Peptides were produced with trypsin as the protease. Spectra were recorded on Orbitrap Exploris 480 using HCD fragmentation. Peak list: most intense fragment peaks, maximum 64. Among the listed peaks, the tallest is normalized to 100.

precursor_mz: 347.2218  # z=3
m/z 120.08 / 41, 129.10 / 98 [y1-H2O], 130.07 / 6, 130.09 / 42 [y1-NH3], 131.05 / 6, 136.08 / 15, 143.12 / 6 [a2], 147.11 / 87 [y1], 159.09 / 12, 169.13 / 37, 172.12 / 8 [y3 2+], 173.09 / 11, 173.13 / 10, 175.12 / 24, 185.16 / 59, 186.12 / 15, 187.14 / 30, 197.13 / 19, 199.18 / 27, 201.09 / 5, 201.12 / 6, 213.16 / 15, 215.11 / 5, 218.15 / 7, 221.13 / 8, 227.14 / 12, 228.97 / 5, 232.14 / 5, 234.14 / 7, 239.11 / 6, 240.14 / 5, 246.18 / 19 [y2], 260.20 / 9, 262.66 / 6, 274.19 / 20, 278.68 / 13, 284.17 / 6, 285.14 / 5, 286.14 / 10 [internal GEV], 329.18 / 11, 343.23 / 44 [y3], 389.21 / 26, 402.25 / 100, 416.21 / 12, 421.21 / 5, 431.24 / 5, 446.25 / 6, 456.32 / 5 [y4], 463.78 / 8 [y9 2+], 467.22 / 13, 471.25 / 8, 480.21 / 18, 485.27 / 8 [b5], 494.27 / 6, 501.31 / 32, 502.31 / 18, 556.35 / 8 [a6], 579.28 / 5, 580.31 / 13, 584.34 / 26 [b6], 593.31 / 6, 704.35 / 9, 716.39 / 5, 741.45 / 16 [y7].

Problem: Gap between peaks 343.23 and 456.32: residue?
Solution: Gap: 113.09 | Match: leucine or isoleucine (L/I) | Residue mass: 113.08

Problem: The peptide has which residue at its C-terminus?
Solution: Lysine, symbol K.

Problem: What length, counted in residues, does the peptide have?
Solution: Length: 10 residues.

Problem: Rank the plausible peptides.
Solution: IGKGEVIPVK [0.99]

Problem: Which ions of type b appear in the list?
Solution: b5 and b6.

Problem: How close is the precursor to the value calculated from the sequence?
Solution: Error -0.2 ppm vs. calculated m/z 347.2219.

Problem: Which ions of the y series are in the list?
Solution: y1, y2, y3, y4, y7 and y9.

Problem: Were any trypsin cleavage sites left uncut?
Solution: Number missed: 1, directly after K3.